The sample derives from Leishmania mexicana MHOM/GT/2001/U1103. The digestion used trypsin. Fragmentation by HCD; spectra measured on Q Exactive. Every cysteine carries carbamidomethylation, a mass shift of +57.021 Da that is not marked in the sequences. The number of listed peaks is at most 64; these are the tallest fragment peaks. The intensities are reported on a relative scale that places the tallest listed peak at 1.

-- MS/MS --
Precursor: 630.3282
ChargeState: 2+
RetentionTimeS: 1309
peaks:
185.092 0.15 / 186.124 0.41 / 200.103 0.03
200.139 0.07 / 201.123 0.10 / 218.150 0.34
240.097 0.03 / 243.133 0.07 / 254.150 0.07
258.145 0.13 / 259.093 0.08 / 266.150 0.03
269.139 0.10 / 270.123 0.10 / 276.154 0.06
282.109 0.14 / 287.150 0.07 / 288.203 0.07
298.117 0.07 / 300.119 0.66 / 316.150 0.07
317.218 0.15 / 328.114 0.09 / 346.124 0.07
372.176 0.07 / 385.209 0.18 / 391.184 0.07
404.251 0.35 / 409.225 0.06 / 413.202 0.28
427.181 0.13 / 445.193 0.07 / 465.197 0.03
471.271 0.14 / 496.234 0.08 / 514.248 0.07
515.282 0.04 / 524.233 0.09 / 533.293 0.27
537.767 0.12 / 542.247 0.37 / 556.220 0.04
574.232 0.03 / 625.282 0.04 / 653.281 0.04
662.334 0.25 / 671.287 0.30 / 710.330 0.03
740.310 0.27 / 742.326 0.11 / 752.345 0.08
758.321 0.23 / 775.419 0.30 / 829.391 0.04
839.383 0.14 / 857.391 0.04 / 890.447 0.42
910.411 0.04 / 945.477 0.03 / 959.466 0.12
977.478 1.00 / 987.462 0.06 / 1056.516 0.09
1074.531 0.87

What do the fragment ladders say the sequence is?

The precursor ion at m/z 630.3282 carries charge 2+, so its neutral mass is 1258.642 Da.

Reading from the C-terminal end, the y series starts at water plus a proton (19.018):
y2 218.150: +199.132 = a gap, perhaps A + K
y3 317.218: +99.068 = V
y4 404.251: +87.033 = S
y5 533.293: +129.042 = E
y6 662.334: +129.041 = E
y7 775.419: +113.085 = L/I
y8 890.447: +115.028 = D
y9 977.478: +87.031 = S
y10 1074.531: +97.053 = P
Mass difference, last y ion to MH+: 185.12 = a gap, perhaps G + K

These steps get as far as (185.12 Da)PSDLEESV(199.132 Da), leaving the gaps open. Each L may be isoleucine.

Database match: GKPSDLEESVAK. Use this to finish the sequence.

185.12 Da is GK, whose residues add up to 185.116.
199.132 Da is AK, whose residues add up to 199.132.
Whole peptide: calculated 1258.640 Da, measured 1258.642.

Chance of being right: 99%
Annotation: [(185.092, "internal-PS"), (186.124, "b2"), (200.139, "y2-H2O"), (201.123, "y2-NH3"), (218.150, "y2"), (243.133, "internal-LE"), (258.145, "internal-SVA"), (259.093, "internal-EE"), (266.150, "b3-NH3"), (282.109, "internal-PSD-H2O"), (300.119, "internal-PSD"), (316.150, "internal-SDL"), (317.218, "y3"), (328.114, "internal-EES-H2O"), (346.124, "internal-EES"), (372.176, "internal-LEE"), (404.251, "y4"), (413.202, "internal-PSDL"), (445.193, "internal-SDLE"), (515.282, "y5-H2O"), (533.293, "y5"), (537.767, "y10^2"), (542.247, "internal-PSDLE"), (662.334, "y6"), (671.287, "internal-PSDLEE"), (710.330, "b7-NH3"), (775.419, "y7"), (839.383, "b8-NH3"), (890.447, "y8"), (959.466, "y9-H2O"), (977.478, "y9"), (1056.516, "y10-H2O"), (1074.531, "y10")]